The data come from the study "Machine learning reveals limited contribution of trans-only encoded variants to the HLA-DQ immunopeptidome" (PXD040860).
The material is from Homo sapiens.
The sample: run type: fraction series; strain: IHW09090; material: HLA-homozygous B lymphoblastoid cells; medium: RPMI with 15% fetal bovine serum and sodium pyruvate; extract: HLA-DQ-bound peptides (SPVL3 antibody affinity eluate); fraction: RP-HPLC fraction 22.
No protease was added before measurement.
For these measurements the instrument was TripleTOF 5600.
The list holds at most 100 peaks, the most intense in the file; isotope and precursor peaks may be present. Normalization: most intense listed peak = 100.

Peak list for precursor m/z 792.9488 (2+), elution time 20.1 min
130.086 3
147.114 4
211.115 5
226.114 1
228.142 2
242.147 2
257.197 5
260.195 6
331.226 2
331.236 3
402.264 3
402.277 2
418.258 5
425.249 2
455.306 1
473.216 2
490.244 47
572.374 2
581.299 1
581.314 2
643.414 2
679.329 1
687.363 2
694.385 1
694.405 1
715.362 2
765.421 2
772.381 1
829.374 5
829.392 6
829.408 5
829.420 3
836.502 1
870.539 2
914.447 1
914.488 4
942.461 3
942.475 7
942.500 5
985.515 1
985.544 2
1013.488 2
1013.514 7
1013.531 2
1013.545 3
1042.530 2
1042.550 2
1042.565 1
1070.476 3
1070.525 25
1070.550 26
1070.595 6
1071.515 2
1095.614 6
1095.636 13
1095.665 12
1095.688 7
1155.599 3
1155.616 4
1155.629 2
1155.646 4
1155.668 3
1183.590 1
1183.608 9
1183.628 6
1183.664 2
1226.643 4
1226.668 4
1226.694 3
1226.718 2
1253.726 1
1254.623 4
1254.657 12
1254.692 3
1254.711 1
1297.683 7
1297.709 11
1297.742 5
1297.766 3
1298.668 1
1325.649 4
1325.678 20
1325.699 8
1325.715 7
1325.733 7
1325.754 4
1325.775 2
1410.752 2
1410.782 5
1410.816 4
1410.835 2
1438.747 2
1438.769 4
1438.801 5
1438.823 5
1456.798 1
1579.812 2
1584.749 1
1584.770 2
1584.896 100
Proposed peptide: ARFDPQGGLAGIAAIK
P(correct): 0.99
Error: +2.9 ppm
Share of listed intensity explained: 54%
Backbone bonds with an ion: 12 of 15
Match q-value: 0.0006
Protein match: HLA class II histocompatibility antigen, DO alpha chain (HLA-DOA, P06340)
Organism: Homo sapiens
Order not shown by the fragments: A1-R2, F3-D4, P5-Q6
Annotation: 130.09 y1-NH3, 147.11 y1, 211.12 b2-NH3, 228.14 b2, 260.20 y2, 331.24 y3, 402.28 y4, 473.22 b4-NH3, 490.24 b4, 572.37 y6, 643.41 y7, 687.36 a6, 715.36 b6, 772.38 b7, 829.39 b8, 870.54 y10, 914.49 a9, 942.48 b9, 1013.51 b10, 1042.55 a11, 1070.55 b11, 1095.67 y12, 1155.63 a12, 1183.63 b12, 1226.67 a13, 1254.66 b13, 1297.71 a14, 1325.70 b14, 1410.78 a15, 1438.77 b15, 1584.90 prec